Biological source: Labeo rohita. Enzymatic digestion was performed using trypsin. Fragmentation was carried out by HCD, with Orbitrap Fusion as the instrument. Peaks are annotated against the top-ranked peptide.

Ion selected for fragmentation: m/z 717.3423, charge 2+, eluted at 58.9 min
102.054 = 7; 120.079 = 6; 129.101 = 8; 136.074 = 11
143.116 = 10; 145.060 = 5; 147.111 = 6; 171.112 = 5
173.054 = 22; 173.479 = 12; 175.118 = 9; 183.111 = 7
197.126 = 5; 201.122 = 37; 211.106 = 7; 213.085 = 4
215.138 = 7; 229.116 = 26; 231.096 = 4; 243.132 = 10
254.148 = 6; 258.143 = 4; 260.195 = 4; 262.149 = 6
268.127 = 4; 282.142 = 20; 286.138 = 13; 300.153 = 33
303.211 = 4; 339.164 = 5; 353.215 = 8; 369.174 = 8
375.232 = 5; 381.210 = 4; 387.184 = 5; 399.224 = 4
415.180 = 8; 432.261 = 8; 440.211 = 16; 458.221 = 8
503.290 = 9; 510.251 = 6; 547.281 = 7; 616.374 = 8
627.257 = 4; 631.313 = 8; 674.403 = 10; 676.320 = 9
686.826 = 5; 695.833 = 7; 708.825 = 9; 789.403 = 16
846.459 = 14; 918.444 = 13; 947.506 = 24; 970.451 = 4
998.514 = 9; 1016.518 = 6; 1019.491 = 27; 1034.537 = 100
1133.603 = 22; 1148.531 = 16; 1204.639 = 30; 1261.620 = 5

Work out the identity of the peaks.
147.111 (y1 +K) | 303.211 (y2 +R) | 547.281 (y4 +DE) | 676.320 (y5 +E) | 789.403 (y6 +L) | 918.444 (y7 +E) | 1019.491 (y8 +T) | 510.251 (y8++) | 1148.531 (y9 +E) | 1261.620 (y10 +L) | 631.313 (y10++) | 173.054 (b1 +[Carbamyl]-E) | 286.138 (b2 +L) | 415.180 (b3 +E) | 129.101 (y1-H2O) | 268.127 (b2-H2O) | 627.257 (b5-H2O) | 145.060 (a1) | 258.143 (a2) | 387.184 (a3) | 708.825 (prec-NH3++) | 102.054 (immonium E)

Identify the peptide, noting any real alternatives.
[Carbamyl]-ELETELEDERK (probable)

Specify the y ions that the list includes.
y1, y2, y4, y5, y6, y7, y8, y9 and y10.

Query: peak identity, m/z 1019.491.
m/z 1019.491 is labelled y8, which refers to the last 8 residues (TELEDERK), charge 1+.

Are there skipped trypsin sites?
1 (after R10).

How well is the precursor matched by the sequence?
Theoretical m/z 717.3414; mass error +1.3 ppm.